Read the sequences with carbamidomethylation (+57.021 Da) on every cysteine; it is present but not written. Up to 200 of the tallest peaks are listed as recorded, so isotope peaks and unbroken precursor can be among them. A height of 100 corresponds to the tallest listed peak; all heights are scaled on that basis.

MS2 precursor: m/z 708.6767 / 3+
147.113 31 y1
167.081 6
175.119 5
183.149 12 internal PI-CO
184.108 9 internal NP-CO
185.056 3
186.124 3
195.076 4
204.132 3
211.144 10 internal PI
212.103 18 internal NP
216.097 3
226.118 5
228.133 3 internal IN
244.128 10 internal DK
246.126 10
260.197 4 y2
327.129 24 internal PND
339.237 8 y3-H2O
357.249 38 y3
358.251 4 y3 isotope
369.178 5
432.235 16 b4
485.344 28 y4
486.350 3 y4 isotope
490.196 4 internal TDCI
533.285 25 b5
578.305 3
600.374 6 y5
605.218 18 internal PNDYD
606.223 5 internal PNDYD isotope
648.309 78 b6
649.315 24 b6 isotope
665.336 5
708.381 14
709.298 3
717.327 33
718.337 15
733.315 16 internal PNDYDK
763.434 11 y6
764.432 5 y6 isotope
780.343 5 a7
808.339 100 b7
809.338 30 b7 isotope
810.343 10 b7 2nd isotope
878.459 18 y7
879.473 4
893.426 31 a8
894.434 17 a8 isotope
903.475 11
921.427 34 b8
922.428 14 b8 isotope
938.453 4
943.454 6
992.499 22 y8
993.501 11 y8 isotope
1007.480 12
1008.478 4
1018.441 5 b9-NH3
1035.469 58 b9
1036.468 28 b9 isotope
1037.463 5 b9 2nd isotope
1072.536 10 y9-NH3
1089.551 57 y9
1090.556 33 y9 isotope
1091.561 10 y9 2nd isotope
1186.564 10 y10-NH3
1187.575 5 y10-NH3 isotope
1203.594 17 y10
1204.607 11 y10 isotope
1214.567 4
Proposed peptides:
- RFGATDCINPNDYDKPIK [0.99]
Error: -1.1 ppm; Explained intensity: 85%; Bonds covered: 14 of 17; Source protein: S-(hydroxymethyl)glutathione dehydrogenase (frmA, Q8X5J4); Neutral mass: 2123.008 Da; Residues the ladder does not order: R1-A4

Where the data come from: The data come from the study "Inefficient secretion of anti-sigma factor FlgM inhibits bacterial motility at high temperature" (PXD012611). Biological source: Escherichia coli. Digestion enzyme: trypsin. Recorded on Q Exactive.